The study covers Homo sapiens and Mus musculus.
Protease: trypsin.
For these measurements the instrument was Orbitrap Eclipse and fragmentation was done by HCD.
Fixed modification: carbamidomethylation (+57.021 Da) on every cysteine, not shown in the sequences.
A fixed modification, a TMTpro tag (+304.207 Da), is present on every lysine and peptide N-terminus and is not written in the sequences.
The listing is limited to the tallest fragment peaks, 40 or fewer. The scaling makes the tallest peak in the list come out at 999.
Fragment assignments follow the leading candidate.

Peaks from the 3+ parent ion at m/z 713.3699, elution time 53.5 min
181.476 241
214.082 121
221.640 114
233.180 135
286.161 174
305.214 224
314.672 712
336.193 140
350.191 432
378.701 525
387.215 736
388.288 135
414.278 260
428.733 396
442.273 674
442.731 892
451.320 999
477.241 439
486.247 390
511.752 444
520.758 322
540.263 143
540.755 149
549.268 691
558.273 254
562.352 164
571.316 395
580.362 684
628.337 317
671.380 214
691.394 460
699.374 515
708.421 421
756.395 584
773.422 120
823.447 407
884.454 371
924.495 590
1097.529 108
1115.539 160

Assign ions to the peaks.
221.640 [b1++], 286.161 [b2++], 305.214 [whole tag], 314.672 [b3++], 350.191 [b4++], 378.701 [b5++], 414.278 [a1+], 442.273 [b1+], 442.731 [b6++], 451.320 [y1+], 477.241 [b7-H2O++], 486.247 [b7++], 520.758 [b8-H2O++], 549.268 [b9-H2O++], 558.273 [b9++], 562.352 [y2-H2O+], 571.316 [b2+], 580.362 [y2+], 628.337 [b3+], 671.380 [a4+], 691.394 [y3-NH3+], 699.374 [b4+], 708.421 [y3+], 756.395 [b5+], 823.447 [y4+], 884.454 [b6+], 924.495 [y5+], 1097.529 [b9-H2O+], 1115.539 [b9+]

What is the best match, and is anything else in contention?
HEGAGQSSGVTDQEK
Posterior probability: 0.99

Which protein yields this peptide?
CCR4-NOT transcription complex subunit 10 (Cnot10, Q8BH15, Mus musculus), residues 14 to 28.